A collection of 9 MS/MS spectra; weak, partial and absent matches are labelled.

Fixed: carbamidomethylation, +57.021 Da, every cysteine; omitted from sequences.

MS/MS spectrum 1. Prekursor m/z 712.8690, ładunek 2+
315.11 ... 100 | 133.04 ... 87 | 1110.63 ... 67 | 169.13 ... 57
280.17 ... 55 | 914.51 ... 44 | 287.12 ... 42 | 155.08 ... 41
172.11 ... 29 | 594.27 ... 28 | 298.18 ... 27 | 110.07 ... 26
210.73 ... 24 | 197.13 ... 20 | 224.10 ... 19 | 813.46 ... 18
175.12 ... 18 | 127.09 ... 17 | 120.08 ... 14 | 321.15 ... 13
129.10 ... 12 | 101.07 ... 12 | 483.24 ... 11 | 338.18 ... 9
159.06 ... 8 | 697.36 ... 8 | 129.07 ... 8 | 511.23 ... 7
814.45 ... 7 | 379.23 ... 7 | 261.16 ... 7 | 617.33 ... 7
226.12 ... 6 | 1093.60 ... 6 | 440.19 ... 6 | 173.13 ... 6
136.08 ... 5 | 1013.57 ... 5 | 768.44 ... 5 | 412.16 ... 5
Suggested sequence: (+26)-AGCPVTVPGATVNR
Assignment confidence: strong, 90%
Protein match: Acetyl-CoA C-acyltransferase (H16_A1528, Q0KBG1); Species: Cupriavidus necator
Peak labels:
mz,ion
101.07,int(GA-CO)
127.09,a2+
129.07,int(GA)
133.04,imm C(cam)
155.08,b2+
169.13,int(PV-CO)
175.12,y1+
197.13,int(PV)
226.12,int(PGA)
280.17,int(PVT-H2O)
287.12,a3+
298.18,int(PVT)
315.11,b3+
412.16,b4+
483.24,a5+
511.23,b5+
594.27,b6-H2O+
617.33,y6+
697.36,y7-NH3+
813.46,y8+
914.51,y9+
1013.57,y10+
1093.60,y11-NH3+
1110.63,y11+

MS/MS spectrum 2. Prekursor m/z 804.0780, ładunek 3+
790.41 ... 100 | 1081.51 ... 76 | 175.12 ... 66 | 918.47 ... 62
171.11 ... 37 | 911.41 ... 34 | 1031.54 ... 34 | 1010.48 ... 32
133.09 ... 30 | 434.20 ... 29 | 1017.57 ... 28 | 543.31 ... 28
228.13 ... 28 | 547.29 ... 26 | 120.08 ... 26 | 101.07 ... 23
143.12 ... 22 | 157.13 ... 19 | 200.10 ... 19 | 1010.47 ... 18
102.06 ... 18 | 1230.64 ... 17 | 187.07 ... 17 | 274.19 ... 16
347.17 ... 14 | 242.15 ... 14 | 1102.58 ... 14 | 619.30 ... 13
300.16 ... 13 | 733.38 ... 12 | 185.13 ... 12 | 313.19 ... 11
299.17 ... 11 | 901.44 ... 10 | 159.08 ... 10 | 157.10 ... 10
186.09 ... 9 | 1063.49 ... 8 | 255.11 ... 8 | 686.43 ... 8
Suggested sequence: (ac)-KDVNPDEAVAVGAAIQGSVLSGDR
Assignment confidence: strong, 85%
Protein match: Chaperone protein DnaK (dnaK, Q0K757); Species: Cupriavidus necator
Peak labels:
mz,ion
101.07,imm Q
102.06,imm E
143.12,a1+
157.10,int(VG)
157.13,int(AI-CO)
171.11,b1+
175.12,y1+
185.13,int(AI)
186.09,int(QG)
200.10,int(GAA)
228.13,int(AVG)
242.15,int(IQ)
299.17,int(IQG)
300.16,int(EAV)
313.19,int(AIQ)
347.17,y3+
434.20,y4+
547.29,y5+
619.30,b12++
733.38,y7+
790.41,y8+
901.44,y9-NH3+
911.41,b8+
918.47,y9+
1010.48,b9+
1031.54,y10+
1063.49,b10-H2O+
1081.51,b10+
1102.58,y11+
1230.64,y13+

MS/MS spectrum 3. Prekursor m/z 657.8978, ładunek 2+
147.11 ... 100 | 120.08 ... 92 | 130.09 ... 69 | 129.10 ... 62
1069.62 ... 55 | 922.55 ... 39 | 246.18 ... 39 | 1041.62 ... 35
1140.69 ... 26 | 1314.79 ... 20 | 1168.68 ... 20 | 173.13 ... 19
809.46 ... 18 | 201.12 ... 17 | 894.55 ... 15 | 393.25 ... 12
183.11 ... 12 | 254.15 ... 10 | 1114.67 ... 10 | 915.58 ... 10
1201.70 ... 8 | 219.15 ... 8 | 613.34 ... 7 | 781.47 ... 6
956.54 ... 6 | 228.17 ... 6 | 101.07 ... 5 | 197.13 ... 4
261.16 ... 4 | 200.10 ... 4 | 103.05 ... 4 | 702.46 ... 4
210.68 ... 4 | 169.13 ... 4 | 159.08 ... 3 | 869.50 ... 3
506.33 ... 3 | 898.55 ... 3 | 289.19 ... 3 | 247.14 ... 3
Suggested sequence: no reliable match

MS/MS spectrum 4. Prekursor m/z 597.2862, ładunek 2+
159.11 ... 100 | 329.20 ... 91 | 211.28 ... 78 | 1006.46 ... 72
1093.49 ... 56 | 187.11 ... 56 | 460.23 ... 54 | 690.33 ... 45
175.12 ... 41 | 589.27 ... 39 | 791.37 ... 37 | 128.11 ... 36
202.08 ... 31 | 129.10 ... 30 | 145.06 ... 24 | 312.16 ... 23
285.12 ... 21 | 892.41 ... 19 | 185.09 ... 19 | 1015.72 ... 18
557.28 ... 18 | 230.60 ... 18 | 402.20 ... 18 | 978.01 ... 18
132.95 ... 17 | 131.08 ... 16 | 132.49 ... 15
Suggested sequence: VSGGTTTEMPGR selected as M+1
Assignment confidence: very strong, 99%
Protein match: Porin (H16_A0083, Q0KFI6); Species: Cupriavidus necator
Peak labels:
mz,ion
145.06,int(SG)
159.11,a2+
175.12,y1+
187.11,b2+
202.08,int(SGG)
312.16,y3-NH3+
329.20,y3+
402.20,b5+
460.23,y4+
589.27,y5+
690.33,y6+
791.37,y7+
892.41,y8+
1006.46,y10+
1093.49,y11+

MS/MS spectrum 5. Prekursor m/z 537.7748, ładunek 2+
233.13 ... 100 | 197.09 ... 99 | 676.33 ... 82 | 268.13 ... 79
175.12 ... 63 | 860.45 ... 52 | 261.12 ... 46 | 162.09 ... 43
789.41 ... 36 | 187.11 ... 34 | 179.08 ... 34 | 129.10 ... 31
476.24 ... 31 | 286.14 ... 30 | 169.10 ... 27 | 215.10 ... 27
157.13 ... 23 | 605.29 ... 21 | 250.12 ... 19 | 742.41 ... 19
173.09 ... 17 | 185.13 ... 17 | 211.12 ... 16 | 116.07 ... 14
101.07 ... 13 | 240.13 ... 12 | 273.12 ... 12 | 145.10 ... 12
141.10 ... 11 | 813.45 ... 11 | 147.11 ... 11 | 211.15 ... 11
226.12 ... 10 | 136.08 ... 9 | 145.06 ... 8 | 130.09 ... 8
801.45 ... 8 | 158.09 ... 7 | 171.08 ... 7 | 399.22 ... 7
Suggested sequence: (ac)-ATALAESVDR
Assignment confidence: strong, 85%
Protein match: DUF5666 domain-containing protein (H16_A0496, Q0KEC5); Species: Cupriavidus necator
Peak labels:
mz,ion
145.10,int(TA-CO)
157.13,int(AL-CO)
158.09,y1-NH3+
173.09,int(TA)
175.12,y1+
185.13,int(AL)
187.11,a2+
197.09,b2-H2O+
215.10,b2+
268.13,b3-H2O+
273.12,y2-NH3+
286.14,b3+
399.22,b4+
476.24,y4+
605.29,y5+
676.33,y6+
789.41,y7+
860.45,y8+

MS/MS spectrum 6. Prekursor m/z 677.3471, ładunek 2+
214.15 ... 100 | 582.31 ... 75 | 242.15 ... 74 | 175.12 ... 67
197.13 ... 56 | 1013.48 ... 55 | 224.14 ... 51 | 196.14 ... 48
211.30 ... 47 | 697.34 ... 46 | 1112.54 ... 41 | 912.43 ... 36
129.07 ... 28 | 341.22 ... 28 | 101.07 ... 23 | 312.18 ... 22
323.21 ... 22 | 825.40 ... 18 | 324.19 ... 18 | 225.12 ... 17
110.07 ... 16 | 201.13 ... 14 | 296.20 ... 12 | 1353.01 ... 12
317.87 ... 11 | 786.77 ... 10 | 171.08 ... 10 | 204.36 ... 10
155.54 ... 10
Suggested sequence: QLVTSQN(deam)GNVHR
Assignment confidence: very strong, 99%
Protein match: Small ribosomal subunit protein bS6 (rpsF, Q0K9E5); Species: Cupriavidus necator
Peak labels:
mz,ion
101.07,a1+
110.07,imm H
175.12,y1+
201.13,int(VT)
214.15,a2+
224.14,b2-H2O+
225.12,b2-NH3+
242.15,b2+
312.18,y2+
323.21,b3-H2O+
324.19,b3-NH3+
341.22,b3+
582.31,y5+
697.34,y6+
825.40,y7+
912.43,y8+
1013.48,y9+
1112.54,y10+

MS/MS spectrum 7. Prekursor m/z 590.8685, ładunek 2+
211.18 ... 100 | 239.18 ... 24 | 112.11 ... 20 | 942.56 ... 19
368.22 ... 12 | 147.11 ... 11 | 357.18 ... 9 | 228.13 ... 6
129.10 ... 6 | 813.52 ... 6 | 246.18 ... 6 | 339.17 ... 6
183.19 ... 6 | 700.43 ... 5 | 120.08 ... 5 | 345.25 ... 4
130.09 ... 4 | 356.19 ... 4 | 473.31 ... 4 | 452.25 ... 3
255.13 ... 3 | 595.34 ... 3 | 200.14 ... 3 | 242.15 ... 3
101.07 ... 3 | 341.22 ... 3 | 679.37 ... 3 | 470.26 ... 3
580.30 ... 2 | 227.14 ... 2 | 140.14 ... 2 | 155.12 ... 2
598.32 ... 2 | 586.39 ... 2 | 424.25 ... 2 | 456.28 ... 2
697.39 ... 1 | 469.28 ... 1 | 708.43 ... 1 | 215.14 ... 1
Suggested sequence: (+26)-LVELNLQVVK
Assignment confidence: strong, 85%
Protein match: Phasin (phaP1, Q0KBV4); Species: Cupriavidus necator
Peak labels:
mz,ion
101.07,imm Q
112.11,a1+
129.10,y1-H2O+
130.09,y1-NH3+
147.11,y1+
200.14,int(LN-CO)
211.18,a2+
228.13,int(LN)
239.18,b2+
242.15,int(LQ)
246.18,y2+
339.17,int(ELN-H2O)
341.22,int(LNL)
345.25,y3+
356.19,int(NLQ)
357.18,int(ELN)
368.22,b3+
456.28,y4-NH3+
469.28,int(LNLQ)
470.26,int(ELNL)
473.31,y4+
586.39,y5+
595.34,b5+
700.43,y6+
708.43,b6+
813.52,y7+
942.56,y8+

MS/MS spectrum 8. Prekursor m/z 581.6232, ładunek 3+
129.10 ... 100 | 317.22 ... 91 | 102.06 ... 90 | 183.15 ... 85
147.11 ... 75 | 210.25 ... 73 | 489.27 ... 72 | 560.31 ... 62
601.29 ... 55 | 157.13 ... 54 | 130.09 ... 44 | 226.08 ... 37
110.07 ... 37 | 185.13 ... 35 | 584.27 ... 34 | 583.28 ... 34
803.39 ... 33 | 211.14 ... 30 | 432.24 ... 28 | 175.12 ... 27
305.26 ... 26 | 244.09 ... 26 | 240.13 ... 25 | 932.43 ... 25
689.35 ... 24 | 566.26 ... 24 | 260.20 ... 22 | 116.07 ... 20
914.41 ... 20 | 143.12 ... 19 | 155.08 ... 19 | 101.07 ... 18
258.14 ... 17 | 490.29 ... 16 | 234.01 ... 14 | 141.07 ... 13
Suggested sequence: QKGTDAPIENEAGN(deam)GLK
Assignment confidence: very strong, 99%
Protein match: Peptidyl-prolyl cis-trans isomerase (ppiB, Q0KCB2); Species: Cupriavidus necator
Peak labels:
mz,ion
101.07,a1+
102.06,imm E
129.10,y1-H2O+
130.09,y1-NH3+
147.11,y1+
183.15,int(PI-CO)
211.14,int(PI)
226.08,int(EN-H2O)
240.13,b2-NH3+
244.09,int(EN)
260.20,y2+
317.22,y3+
432.24,y4+
489.27,y5+
560.31,y6+
583.28,b6-H2O+
584.27,b6-NH3+
601.29,b6+
689.35,y7+
803.39,y8+
932.43,y9+

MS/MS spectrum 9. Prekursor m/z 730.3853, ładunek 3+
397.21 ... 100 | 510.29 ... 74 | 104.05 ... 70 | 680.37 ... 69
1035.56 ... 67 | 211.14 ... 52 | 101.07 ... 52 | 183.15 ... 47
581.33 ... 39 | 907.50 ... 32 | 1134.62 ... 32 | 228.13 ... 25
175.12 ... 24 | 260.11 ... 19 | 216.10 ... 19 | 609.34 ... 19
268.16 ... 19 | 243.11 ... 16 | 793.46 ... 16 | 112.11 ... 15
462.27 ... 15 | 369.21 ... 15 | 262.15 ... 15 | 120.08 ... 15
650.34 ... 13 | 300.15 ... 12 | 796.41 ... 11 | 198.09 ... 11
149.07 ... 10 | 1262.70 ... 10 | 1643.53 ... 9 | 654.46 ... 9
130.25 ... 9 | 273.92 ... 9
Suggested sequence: (+26)-LAGELASQMQVQNIAFSLSR
Assignment confidence: strong, 90%
Protein match: DUF541 domain-containing protein (H16_A2977, Q0K7G8); Species: Cupriavidus necator
Peak labels:
mz,ion
101.07,imm Q
104.05,imm M
112.11,a1+
120.08,imm F
175.12,y1+
183.15,a2+
198.09,int(SQ-H2O)
211.14,b2+
216.10,int(SQ)
228.13,int(QV)
243.11,int(QN)
260.11,int(QM)
262.15,y2+
268.16,b3+
300.15,int(GEL)
369.21,a4+
397.21,b4+
462.27,y4+
510.29,b5+
581.33,b6+
609.34,y5+
650.34,b7-H2O+
680.37,y6+
793.46,y7+
796.41,b8+
907.50,y8+
1035.56,y9+
1134.62,y10+

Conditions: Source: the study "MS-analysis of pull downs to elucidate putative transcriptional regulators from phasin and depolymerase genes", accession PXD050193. Organism: Cupriavidus necator H16. The protease here was trypsin. What were the spectra measured on? Q Exactive HF. Note that fragments of known charge are reported as if singly charged.